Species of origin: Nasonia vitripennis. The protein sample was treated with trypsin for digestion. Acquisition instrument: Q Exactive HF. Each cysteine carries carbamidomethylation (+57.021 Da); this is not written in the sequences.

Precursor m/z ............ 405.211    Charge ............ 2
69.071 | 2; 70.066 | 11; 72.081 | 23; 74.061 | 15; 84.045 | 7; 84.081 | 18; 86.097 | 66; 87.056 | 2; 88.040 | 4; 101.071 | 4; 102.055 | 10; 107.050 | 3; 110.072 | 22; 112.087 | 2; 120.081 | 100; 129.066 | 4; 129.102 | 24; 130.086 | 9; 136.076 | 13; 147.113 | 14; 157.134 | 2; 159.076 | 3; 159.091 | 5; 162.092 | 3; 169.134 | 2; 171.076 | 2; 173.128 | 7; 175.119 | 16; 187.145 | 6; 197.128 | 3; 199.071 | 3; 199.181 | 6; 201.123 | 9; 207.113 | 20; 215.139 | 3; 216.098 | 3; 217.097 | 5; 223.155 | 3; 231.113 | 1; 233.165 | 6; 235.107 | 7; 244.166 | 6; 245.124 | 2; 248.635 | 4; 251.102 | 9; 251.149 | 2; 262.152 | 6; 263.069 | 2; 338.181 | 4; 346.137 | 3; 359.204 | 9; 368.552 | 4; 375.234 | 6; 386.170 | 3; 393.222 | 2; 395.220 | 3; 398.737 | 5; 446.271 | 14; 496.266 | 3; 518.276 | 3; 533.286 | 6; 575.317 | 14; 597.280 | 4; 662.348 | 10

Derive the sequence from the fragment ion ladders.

From precursor m/z 405.211 and charge 2+, the neutral mass comes to 808.407 Da.

Here is the y series, read from the C-terminus and starting from water plus a proton (19.018):
y1 175.119: +156.101 = R
y2 262.152: +87.033 = S
y3 375.234: +113.082 = L/I
y4 446.271: +71.037 = A
y5 575.317: +129.046 = E
y6 662.348: +87.031 = S
Mass difference, last y ion to MH+: 147.07 = F

With a calculated mass of 808.408 Da, FSEALSR is the matched peptide. The steps do not tell L from I, so the letters chosen there are not shown by the ladders.

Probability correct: 99%
Interpreted peaks: 120.08 = immonium F, 86.10 = immonium L/I, 207.11 = a2, 175.12 = y1, 446.27 = y4, 575.32 = y5, 102.06 = immonium E, 662.35 = y6, 201.12 = int. LS, 84.05 = immonium E-H2O, 173.13 = int. LS-CO, 235.11 = b2, 375.23 = y3, 262.15 = y2, 217.10 = b2-H2O, 346.14 = b3-H2O, 112.09 = immonium R-NH3, 245.12 = y2-NH3